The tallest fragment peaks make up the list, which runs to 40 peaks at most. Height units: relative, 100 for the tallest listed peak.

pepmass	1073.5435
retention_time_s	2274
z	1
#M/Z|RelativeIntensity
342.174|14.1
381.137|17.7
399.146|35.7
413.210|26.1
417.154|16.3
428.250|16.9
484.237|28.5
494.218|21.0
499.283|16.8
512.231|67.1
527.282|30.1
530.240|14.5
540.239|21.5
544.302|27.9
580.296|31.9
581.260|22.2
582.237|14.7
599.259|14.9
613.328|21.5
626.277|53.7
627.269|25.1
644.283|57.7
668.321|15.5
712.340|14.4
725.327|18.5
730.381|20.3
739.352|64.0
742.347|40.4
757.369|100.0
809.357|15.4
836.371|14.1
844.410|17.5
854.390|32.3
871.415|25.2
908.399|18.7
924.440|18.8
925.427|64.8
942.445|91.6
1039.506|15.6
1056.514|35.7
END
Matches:
1) EEASINLNAI: 70%
2) EDATLNLNAI: 30%
The fragments do not clearly separate these candidates.
Peak labels (first sequence): 757.37 b7, 942.45 b9, 512.23 b5-H2O, 925.43 b9-NH3, 739.35 b7-H2O, 644.28 b6, 626.28 b6-H2O, 1056.51 parent-NH3, 854.39 b8-NH3, 527.28 y5-NH3, 544.30 y5, 413.21 NLNA internal, 871.42 b8, 627.27 b6-NH3, 924.44 b9-H2O, 428.25 SINL internal, 417.15 b4, 530.24 b5, 342.17 NLN internal

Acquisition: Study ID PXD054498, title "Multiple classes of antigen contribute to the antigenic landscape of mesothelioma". This sample is of Homo sapiens origin. The sample: material: pleural effusion cells; clinical group: epithelioid malignant pleural mesothelioma; extract: HLA class I peptides (W6/32 immunoprecipitation). Protease treatment was omitted before the peptides were measured. Data were collected on Bruker Daltonics timsTOF series.